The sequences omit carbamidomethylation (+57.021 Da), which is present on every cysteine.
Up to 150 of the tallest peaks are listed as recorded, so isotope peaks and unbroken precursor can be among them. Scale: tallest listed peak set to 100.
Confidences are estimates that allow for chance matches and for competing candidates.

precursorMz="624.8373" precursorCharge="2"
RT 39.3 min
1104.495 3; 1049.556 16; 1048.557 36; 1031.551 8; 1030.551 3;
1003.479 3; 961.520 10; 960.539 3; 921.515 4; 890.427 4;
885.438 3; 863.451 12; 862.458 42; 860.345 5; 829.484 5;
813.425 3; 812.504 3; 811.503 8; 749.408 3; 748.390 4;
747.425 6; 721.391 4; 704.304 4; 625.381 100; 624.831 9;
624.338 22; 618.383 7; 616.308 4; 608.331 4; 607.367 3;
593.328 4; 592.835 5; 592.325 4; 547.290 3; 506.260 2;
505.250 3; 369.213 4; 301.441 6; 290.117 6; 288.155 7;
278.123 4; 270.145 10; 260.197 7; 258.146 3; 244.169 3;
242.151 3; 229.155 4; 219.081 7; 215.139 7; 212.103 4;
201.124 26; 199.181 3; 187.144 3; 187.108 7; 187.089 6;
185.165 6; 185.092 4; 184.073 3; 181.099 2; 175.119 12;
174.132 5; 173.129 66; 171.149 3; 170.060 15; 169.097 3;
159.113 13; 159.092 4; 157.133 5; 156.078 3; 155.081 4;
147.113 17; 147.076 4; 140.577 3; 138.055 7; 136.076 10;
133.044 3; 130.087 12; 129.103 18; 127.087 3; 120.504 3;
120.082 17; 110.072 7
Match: SLSVDETSAVLK
P(correct): 0.99
Calculated mass: 1247.6609 Da; Matched intensity: 44%; Precursor neutral mass: 1247.660 Da; Order not shown by the fragments: S1-L2, T7-V10
Marked peaks: 129.103 y1-H2O, 130.087 y1-NH3, 147.113 y1, 159.113 int SV-CO, 169.097 int SV-H2O, 173.129 a2, 174.132 a2 M+1, 187.108 int SV, 201.124 b2, 258.146 int SAV, 260.197 y2, 270.145 b3-H2O, 288.155 b3, 369.213 b4-H2O, 618.383 y6, 747.425 y7, 862.458 y8, 961.520 y9, 1030.551 y10-H2O, 1048.557 y10, 1049.556 y10 M+1

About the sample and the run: Sample organism: Danio rerio. Experimental condition: material: gastrointestinal tract. The proteins had been digested by trypsin. Mass spectrometer: Q Exactive HF. Fragmentation method: HCD.